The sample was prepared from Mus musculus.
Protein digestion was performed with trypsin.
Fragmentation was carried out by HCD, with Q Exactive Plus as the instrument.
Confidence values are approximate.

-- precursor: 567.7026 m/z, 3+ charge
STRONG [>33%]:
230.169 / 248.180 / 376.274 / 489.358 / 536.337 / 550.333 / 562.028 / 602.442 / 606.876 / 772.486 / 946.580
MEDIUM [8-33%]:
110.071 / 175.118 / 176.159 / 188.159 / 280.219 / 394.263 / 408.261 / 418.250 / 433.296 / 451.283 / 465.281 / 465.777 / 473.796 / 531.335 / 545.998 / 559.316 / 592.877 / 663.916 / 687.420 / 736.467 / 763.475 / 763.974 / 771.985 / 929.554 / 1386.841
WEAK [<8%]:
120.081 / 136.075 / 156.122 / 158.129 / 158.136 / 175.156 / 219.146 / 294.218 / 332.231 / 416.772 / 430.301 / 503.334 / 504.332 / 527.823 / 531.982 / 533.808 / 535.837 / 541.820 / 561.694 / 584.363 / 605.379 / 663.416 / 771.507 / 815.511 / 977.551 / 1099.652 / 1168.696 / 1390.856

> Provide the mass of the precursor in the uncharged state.
Take the m/z, subtract 1.00728, multiply what remains by 3, and you get 1700.086 Da.

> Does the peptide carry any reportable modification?
Yes, the peptide has a TMT 6/10/11-plex tag on the N-terminus, a TMT 6/10/11-plex tag on K1, acetylation on K6 and a TMT 6/10/11-plex tag on K9.

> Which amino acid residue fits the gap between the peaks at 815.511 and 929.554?
The two peaks differ by 114.043; this matches asparagine (N), residue mass 114.043.

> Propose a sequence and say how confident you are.
(tmt)-K(tmt)GGNNK(ac)LIK(tmt)
Estimated confidence: probable

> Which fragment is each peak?
whole tag 230.169, b1(2+) 294.218, y1 376.274, b4(2+) 408.261, b5(2+) 465.281, y2 489.358, b6-17(2+) 541.820, b6(2+) 550.333, parent-18(3+) 561.694, parent-17(3+) 562.028, y3 602.442, b7(2+) 606.876, b8(2+) 663.416, b8(2+) iso1 663.916, b4 815.511, b5 929.554, b6 1099.652